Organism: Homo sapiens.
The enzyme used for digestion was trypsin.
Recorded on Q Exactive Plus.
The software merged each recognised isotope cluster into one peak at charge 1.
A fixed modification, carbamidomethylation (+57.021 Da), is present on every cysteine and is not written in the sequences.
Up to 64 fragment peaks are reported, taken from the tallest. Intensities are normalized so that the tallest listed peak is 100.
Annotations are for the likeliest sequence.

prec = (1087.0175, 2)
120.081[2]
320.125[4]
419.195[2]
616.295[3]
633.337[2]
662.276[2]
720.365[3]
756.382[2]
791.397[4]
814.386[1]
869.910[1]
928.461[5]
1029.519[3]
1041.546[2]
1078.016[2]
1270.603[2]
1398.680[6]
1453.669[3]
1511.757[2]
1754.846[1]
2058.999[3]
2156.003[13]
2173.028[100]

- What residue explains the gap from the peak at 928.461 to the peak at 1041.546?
  The separation is 113.085, consistent with leucine or isoleucine (L/I) at residue mass 113.084.

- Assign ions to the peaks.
  633.337 [y6], 720.365 [y7], 791.397 [y8], 928.461 [y9], 1041.546 [y10], 1270.603 [y12], 1398.680 [y13], 1511.757 [y14], 756.382 [y14++], 1754.846 [y16], 1029.519 [y19++], 320.125 [b3], 419.195 [b4], 662.276 [b6], 1453.669 [b13], 814.386 [b15++], 616.295 [y6-NH3], 1078.016 [precursor-H2O++], 2173.028 [precursor], 120.081 [immonium F]

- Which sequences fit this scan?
  DGFVQDIQNDIHASSSLNGR 99%

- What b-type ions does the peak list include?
  b3, b4, b6, b13 and b15.

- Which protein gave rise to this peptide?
  Acyl-CoA-binding domain-containing protein 5 (ACBD5, Q5T8D3), residues 242 to 261.

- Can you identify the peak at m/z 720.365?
  The ion at m/z 720.365 is y7, corresponding to the last 7 residues (SSSLNGR), charge 1+.

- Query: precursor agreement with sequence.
  The calculated value is m/z 1087.0171, and the resulting error is +0.4 ppm.